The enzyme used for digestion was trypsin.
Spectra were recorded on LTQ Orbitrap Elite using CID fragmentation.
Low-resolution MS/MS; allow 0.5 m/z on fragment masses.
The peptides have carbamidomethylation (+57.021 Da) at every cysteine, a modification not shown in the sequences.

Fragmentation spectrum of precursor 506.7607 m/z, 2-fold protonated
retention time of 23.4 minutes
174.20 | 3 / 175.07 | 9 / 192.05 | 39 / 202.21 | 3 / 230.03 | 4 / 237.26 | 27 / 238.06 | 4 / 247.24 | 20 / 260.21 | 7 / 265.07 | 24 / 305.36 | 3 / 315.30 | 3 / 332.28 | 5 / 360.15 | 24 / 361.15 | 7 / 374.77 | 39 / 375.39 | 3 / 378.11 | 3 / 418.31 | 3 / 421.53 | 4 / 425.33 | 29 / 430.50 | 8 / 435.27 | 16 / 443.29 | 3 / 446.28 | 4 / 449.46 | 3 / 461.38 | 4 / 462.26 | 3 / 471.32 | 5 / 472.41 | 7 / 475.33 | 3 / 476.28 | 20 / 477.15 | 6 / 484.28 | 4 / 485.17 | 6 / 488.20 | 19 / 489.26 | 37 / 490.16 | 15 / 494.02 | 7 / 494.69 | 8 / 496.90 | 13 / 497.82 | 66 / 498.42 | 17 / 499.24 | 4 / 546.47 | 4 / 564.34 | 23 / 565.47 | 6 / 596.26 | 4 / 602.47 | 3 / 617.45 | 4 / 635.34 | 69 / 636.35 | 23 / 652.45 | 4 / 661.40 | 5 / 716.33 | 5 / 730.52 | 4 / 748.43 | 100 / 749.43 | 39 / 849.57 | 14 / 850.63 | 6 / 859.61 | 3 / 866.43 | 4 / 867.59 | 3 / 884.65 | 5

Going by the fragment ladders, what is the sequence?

The precursor's neutral mass is 1011.507 Da, given m/z 506.7607 and charge 2+.

y series, C-terminal end first, starting from the mass of water plus a proton (19.018):
y? 435.27: +416.25 = a gap that this step does not resolve
y? 564.34: +129.07 = E
y? 635.34: +71.00 = A
y? 748.43: +113.09 = L/I
y? 849.57: +101.14 = T
The whole peptide (MH+) lies 162.94 above the last y ion, matching Y

b series, read from the N-terminus, beginning at a proton (1.007):
b2 265.07: +264.06 = a gap (could be T + Y, in either order)
b? 866.43: +601.36 = a gap that this step does not resolve
Last b ion to whole peptide (MH+, less water): 128.07 = K/Q

Given the precursor mass, the b ion at 866.43 and the y ion at 435.27 break bonds that are 288.18 apart: a gap (could be C(+57.02) + K/Q, in either order)

Sequence with mass gaps: YTLAE[gap 288.18](K/Q). Any L could be I.

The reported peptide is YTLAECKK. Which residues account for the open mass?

Gap 288.18 -> C[Carbamidomethyl]K (288.126)
Total: 1011.506 Da calculated, 1011.507 Da from the precursor.

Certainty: very strong
Identified fragments:
y6: 748.43
y5: 635.34
precursor-H2O²⁺: 497.82
y6²⁺: 374.77
y6+i: 749.43
y7²⁺: 425.33
a2: 237.26
b2: 265.07
b3-H2O: 360.15
y4: 564.34
y5+i: 636.35
b2-H2O: 247.24
y3: 435.27
y7: 849.57
b3-H2O+i: 361.15
y4+i: 565.47
y7+i: 850.63
b7: 866.43
b7+i: 867.59
y3-NH3: 418.31